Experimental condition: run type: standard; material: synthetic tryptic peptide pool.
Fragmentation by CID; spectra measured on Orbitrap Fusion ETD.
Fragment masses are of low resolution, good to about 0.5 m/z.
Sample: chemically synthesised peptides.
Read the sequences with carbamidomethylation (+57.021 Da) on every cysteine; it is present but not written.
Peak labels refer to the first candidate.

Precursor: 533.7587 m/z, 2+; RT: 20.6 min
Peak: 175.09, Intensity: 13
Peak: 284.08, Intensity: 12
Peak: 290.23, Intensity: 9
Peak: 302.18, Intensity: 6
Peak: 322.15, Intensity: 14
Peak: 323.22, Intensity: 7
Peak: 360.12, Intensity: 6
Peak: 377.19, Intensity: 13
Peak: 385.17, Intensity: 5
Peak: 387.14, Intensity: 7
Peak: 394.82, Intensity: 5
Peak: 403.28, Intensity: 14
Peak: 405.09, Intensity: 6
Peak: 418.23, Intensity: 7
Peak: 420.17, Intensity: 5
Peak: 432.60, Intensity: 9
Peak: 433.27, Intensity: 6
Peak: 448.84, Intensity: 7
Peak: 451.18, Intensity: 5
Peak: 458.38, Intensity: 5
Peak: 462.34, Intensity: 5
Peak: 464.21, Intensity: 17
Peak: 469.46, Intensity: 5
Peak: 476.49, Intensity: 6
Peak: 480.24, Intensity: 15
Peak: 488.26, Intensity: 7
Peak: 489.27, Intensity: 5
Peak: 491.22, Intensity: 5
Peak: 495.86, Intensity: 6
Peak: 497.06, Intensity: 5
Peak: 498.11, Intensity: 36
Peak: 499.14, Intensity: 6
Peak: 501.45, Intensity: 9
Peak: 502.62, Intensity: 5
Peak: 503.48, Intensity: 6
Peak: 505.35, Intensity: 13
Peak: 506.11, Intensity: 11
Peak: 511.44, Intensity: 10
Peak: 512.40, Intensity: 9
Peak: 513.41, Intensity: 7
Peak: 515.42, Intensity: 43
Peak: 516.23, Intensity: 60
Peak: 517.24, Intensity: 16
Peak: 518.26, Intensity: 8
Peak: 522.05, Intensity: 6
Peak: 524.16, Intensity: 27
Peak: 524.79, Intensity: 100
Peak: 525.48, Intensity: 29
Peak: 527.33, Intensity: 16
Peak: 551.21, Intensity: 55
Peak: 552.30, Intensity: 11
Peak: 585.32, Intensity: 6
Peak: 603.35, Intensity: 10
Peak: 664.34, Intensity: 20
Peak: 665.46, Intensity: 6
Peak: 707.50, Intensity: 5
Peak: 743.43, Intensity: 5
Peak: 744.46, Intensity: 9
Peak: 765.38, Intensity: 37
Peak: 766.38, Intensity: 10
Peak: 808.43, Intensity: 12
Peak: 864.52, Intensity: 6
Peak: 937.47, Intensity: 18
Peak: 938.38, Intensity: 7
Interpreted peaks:
y1 or a2 175.09
b3-H2O 284.08
y2 290.23
b3 302.18
y3-NH3 360.12
y3 377.19
b4-H2O 385.17
b4 403.28
y4 464.21
a5 488.26
b5 516.23
b5 13C 517.24
prec-H2O++ 524.79
y5 551.21
y5 13C 552.30
b6-H2O 585.32
b6 603.35
y6 664.34
y6 13C 665.46
y7 765.38
y7 13C 766.38
y8 864.52
Proposed sequence: DSVTLSSSDR (prob. 99%)
Modifications: none | Formula: C41H71N13O20 | Explained intensity: 50% | Cleavages seen: 7 of 9 | Residues the ladder does not order: D1-S2, D9-R10